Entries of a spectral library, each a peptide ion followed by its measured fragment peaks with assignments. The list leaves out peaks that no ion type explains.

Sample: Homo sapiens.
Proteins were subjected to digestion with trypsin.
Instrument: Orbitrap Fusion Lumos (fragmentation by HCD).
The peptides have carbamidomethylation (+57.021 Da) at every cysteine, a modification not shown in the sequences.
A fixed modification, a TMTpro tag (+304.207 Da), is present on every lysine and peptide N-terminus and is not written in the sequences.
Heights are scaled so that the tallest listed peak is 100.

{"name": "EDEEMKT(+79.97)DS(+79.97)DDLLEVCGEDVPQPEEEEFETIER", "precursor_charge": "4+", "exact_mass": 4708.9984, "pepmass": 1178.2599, "ions": [[175.12, 7, "y1+"], [198.12, 7, "int PQ-CO"], [226.12, 26, "int PQ"], [227.10, 5, "int PE"], [304.16, 5, "y2+"], [347.10, 8, "int CGE"], [462.13, 23, "int CGED"], [518.29, 9, "y4+"], [549.28, 8, "b2+"], [647.33, 5, "y5+"], [685.86, 11, "b6++"], [704.32, 20, "y11++"], [727.38, 7, "b7-H3PO4++"], [759.34, 5, "y12-H2O++"], [784.89, 7, "b8-H3PO4++"], [794.40, 9, "y6+"], [807.37, 6, "b4+"], [808.36, 6, "y13-NH3++"], [816.87, 14, "y13++"], [833.88, 5, "b8++"], [923.44, 8, "y7+"], [925.90, 5, "b10-H3PO4++"], [983.42, 16, "b11-H3PO4++"], [1032.40, 16, "b11++"], [1039.96, 20, "b12-H3PO4++"], [1052.49, 11, "y8+"], [1088.95, 15, "b12++"], [1096.50, 15, "b13-H3PO4++"], [1161.02, 35, "b14-H3PO4++"], [1181.53, 14, "y9+"], [1210.01, 14, "b14++"], [1210.55, 12, "b15-H3PO4++"], [1259.54, 5, "b15++"], [1310.57, 6, "y10+"], [1407.62, 88, "y11+"], [1441.12, 12, "b19-H3PO4++"], [1490.64, 5, "b20-H3PO4++"], [1518.66, 5, "y12-NH3+"], [1632.73, 100, "y13+"]]}
ID confidence: 0.99

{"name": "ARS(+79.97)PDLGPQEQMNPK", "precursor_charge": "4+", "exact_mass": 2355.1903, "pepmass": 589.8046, "ions": [[226.12, 5, "int PQ"], [240.10, 5, "int QE-H2O"], [246.09, 4, "int MN"], [258.11, 3, "int QE"], [274.69, 36, "y2++"], [305.21, 6, "whole tag"], [331.71, 3, "y3++"], [350.18, 5, "b3++"], [355.16, 3, "int PQE"], [376.25, 2, "b1+"], [451.32, 36, "y1+"], [456.22, 13, "b5++"], [492.28, 6, "b7-H3PO4++"], [512.76, 14, "b6++"], [532.27, 4, "b7-H2O++"], [541.27, 64, "b7++"], [548.37, 100, "y2+"], [601.37, 10, "b3-H3PO4+"], [604.84, 9, "b9-H3PO4++"], [644.82, 3, "b9-H2O++"], [653.83, 55, "b9++"], [662.41, 15, "y3+"], [669.36, 10, "b10-H3PO4++"], [709.34, 3, "b10-H2O++"], [709.84, 4, "b10-NH3++"], [718.35, 38, "b10++"], [733.39, 16, "b11-H3PO4++"], [773.37, 5, "b11-H2O++"], [782.38, 44, "b11++"], [793.45, 7, "y4+"], [847.90, 4, "b12++"], [855.93, 3, "b13-H3PO4++"], [904.92, 3, "b13++"], [911.43, 6, "b5+"], [1024.51, 4, "b6+"], [1081.53, 3, "b7+"]]}
ID confidence: 0.99

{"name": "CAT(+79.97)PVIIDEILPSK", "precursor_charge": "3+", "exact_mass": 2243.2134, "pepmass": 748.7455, "ions": [[199.18, 3, "int II-CO"], [227.17, 3, "int II"], [229.12, 9, "int ID"], [245.08, 10, "int DE"], [305.21, 3, "whole tag"], [318.21, 16, "y3++"], [342.20, 8, "int IID"], [358.16, 16, "int IDE"], [374.75, 3, "y4++"], [451.32, 17, "y1+"], [471.24, 5, "int IIDE"], [536.28, 5, "b2+"], [538.35, 17, "y2+"], [619.32, 31, "b3-H3PO4+"], [635.40, 100, "y3+"], [717.30, 10, "b3+"], [815.44, 5, "b5-H3PO4+"], [885.42, 4, "a5+"], [913.41, 36, "b5+"], [928.52, 7, "b6-H3PO4+"], [998.50, 3, "a6+"], [1026.50, 26, "b6+"], [1139.58, 5, "b7+"], [1285.67, 3, "b9-H3PO4+"], [1383.65, 6, "b9+"]]}
ID confidence: 0.99